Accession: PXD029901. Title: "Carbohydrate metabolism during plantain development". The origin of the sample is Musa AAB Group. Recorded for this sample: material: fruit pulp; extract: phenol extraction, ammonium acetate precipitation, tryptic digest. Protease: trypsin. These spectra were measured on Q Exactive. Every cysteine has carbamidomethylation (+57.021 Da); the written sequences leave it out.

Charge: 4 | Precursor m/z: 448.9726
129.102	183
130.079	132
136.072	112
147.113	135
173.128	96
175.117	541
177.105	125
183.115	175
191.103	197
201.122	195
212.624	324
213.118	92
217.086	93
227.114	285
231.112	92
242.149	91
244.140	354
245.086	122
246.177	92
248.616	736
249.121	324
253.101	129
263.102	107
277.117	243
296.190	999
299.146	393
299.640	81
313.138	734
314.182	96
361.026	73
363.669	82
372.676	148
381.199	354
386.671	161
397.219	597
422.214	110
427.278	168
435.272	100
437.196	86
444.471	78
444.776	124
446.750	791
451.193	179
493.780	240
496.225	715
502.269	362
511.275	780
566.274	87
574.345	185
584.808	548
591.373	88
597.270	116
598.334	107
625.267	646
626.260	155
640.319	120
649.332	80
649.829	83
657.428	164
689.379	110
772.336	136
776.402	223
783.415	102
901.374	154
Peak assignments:
175.12 y1
591.37 y4
296.19 y4++
397.22 y6++
446.75 y7++
511.28 y8++
584.81 y9++
649.33 y10++
244.14 b2
381.20 b3
191.10 b3++
496.23 b4
248.62 b4++
625.27 b5
313.14 b5++
772.34 b6
386.67 b6++
901.37 b7
451.19 b7++
427.28 y3-NH3
574.35 y4-NH3
776.40 y6-NH3
502.27 y8-H2O++
640.32 y10-H2O++
227.11 b2-NH3
597.27 a5
444.47 precursor-H2O++++
249.12 EF-CO internal
263.10 DF internal
277.12 EF internal
649.83 y10++ iso1
Putative IDs:
1. SRHDEFEVSDFLRR (prob. 99%)
PTMs: none
Mass error: -2.2 ppm
Bonds covered: 9 of 13
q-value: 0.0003